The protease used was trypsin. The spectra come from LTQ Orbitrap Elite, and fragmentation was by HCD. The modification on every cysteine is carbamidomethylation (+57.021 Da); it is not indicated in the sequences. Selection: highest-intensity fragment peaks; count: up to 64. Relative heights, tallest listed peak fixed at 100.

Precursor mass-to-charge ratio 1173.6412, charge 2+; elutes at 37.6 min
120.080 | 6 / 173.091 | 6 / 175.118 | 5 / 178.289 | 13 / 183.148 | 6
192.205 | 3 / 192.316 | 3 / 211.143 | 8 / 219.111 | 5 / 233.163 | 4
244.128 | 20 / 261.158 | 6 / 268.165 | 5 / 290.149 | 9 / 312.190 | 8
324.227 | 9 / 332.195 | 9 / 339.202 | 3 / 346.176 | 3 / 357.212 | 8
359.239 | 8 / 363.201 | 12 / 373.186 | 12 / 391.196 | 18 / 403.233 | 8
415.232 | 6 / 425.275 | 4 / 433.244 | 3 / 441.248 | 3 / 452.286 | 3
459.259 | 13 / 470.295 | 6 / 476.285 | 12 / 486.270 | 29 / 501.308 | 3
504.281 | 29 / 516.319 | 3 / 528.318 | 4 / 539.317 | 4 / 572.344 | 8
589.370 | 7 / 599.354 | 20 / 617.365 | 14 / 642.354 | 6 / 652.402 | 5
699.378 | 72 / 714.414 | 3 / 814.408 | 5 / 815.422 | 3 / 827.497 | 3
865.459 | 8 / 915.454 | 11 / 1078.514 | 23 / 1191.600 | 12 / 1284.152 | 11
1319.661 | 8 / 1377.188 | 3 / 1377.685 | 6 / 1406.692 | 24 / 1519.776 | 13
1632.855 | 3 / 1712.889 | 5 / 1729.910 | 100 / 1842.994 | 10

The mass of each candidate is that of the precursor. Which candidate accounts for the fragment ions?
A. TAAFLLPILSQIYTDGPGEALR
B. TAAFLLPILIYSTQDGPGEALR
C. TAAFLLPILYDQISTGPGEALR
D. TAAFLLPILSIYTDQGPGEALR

Candidate A, TAAFLLPILSQIYTDGPGEALR. The b and y ion matches total 22 for A, 18 for B, 17 for C and 18 for D.

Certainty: 99%
Interpreted peaks: 120.080 [immonium F], 173.091 [b2], 175.118 [y1], 183.148 [int. LP-CO], 211.143 [int. LP], 219.111 [int. AF], 233.163 [int. FL-CO], 244.128 [b3], 261.158 [int. FL], 290.149 [int. AAF], 324.227 [int. LLP], 332.195 [int. AFL], 359.239 [y3], 363.201 [a4], 373.186 [b4-H2O], 391.196 [b4], 403.233 [int. AAFL], 476.285 [a5], 486.270 [b5-H2O], 504.281 [b5], 539.317 [int. PILSQ], 589.370 [a6], 599.354 [b6-H2O], 617.365 [b6], 642.354 [y6], 652.402 [int. PILSQI], 699.378 [y7], 714.414 [b7], 814.408 [y8], 827.497 [b8], 865.459 [y16++], 915.454 [y9], 1078.514 [y10], 1191.600 [y11], 1319.661 [y12], 1406.692 [y13], 1519.776 [y14], 1632.855 [y15], 1712.889 [y16-NH3], 1729.910 [y16], 1842.994 [y17]